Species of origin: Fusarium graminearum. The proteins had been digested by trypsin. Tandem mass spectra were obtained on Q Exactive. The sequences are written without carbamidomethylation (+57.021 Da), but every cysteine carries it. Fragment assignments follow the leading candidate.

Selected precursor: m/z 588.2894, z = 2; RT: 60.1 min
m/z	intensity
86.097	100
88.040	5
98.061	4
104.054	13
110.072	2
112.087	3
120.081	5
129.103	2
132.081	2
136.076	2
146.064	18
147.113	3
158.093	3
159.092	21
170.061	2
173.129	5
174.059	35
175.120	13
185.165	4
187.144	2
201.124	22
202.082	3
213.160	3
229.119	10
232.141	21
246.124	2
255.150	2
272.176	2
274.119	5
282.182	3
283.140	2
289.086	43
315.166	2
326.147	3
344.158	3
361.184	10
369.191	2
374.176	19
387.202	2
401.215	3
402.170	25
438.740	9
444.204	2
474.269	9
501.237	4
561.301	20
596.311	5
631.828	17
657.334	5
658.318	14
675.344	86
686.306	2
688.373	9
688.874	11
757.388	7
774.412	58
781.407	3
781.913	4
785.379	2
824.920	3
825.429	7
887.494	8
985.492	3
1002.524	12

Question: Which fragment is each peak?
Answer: y1 +R = 175.12, y2 +G = 232.14, y3 +E = 361.18, y4 +L = 474.27, y5 +S = 561.30, y6 +N = 675.34, y7 +V = 774.41, y8 +L = 887.49, y9 +D = 1002.52, b1 +[+42.0106]-M = 174.06, b2 +D = 289.09, b3 +L = 402.17, b4 +V = 501.24, y1-17 = 158.09, y3-17 = 344.16, y6-18 = 657.33, y6-17 = 658.32, y7-17 = 757.39, y9-17 = 985.49, a1 = 146.06, a3 = 374.18, int SL-28 = 173.13, int LV-28 = 185.17, int SL = 201.12, int NS = 202.08, int LV = 213.16, int DL = 229.12, int NSL = 315.17, imm L/I = 86.10, imm D = 88.04, imm M = 104.05, imm R-17 = 112.09

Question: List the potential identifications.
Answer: [+42.0106]-MDLVNSLEGR
Assignment confidence: 0.99

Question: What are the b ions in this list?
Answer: b1, b2, b3 and b4.

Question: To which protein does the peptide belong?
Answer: ATP phosphoribosyltransferase (FUG_LOCUS580644, A0A2H3G4L5, Gibberella zeae), residues 1 to 10.

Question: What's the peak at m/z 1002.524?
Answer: At m/z 1002.524 the ion is y9, which denotes the last 9 residues (DLVNSLEGR), charge 1+.